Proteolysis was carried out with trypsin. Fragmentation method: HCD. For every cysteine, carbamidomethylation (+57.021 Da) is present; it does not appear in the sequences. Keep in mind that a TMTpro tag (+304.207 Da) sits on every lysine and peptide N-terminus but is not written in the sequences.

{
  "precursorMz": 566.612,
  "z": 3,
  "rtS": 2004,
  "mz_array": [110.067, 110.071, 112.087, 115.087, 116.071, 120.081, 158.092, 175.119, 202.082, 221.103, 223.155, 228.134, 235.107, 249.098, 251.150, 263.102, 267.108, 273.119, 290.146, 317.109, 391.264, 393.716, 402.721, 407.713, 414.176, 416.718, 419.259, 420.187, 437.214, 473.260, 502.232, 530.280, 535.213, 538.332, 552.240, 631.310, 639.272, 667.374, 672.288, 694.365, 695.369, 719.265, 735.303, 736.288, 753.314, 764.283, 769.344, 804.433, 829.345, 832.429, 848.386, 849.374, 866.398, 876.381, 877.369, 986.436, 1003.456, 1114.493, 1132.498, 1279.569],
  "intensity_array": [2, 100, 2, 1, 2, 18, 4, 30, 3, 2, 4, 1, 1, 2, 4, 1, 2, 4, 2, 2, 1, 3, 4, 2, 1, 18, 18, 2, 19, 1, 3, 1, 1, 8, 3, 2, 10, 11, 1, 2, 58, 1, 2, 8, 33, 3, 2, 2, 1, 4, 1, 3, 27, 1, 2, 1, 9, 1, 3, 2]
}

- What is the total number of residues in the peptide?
  Residue count: 11.

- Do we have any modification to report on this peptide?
  Negative.

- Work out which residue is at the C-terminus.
  Arginine, written R.

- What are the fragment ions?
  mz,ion
175.119,y1
290.146,y2
437.214,y3
552.240,y4
639.272,y5
753.314,y6
866.398,y7
1003.456,y8
502.232,y8++
1132.498,y9
1279.569,y10
419.259,b1
695.369,b3
832.429,b4
416.718,b4++
473.260,b5++
530.280,b6++
631.310,b8++
158.092,y1-NH3
273.119,y2-NH3
420.187,y3-NH3
535.213,y4-NH3
735.303,y6-H2O
736.288,y6-NH3
848.386,y7-H2O
849.374,y7-NH3
986.436,y8-NH3
1114.493,y9-H2O
407.713,b4-H2O++
391.264,a1
538.332,a2
667.374,a3
804.433,a4
202.082,internal-NS
223.155,internal-HL-CO
228.134,internal-LN
235.107,internal-DF-CO
249.098,internal-EH-H2O
251.150,internal-HL
263.102,internal-DF
267.108,internal-EH
317.109,internal-NSD
414.176,internal-FEH
110.071,immonium H
112.087,immonium R-NH3
120.081,immonium F

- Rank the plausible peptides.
  NFEHLNSDFDR
Chance of being right: 0.99

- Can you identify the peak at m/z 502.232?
  Identity of m/z 502.232: y8++ - the last 8 residues (HLNSDFDR), charge 2+.

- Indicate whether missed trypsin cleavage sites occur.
  No, none.